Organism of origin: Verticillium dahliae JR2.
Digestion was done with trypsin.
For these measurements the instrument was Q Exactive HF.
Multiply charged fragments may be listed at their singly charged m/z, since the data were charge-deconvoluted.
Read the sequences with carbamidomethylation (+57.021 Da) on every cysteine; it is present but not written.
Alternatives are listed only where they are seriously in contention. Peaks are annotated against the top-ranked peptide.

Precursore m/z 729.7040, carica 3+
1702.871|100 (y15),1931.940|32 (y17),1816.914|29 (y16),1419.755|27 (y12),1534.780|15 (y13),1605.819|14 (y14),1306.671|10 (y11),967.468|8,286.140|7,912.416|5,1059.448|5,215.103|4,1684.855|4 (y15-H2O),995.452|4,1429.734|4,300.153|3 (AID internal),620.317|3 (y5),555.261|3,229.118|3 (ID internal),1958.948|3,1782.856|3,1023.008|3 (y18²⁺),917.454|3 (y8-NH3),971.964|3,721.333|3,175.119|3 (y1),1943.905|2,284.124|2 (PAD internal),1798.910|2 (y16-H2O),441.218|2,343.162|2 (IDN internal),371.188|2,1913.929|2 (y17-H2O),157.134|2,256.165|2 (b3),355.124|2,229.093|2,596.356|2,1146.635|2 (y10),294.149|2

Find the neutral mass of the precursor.
Neutral mass = 3 × (m/z − 1.00728) = 2186.090 Da.

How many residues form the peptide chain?
Residue count: 20.

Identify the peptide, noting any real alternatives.
AAIDNPADICVISARPYGQR
Match confidence: 99%
Also possible: none close

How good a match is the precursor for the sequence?
With a calculated m/z of 729.7040, the error comes to 0.0 ppm.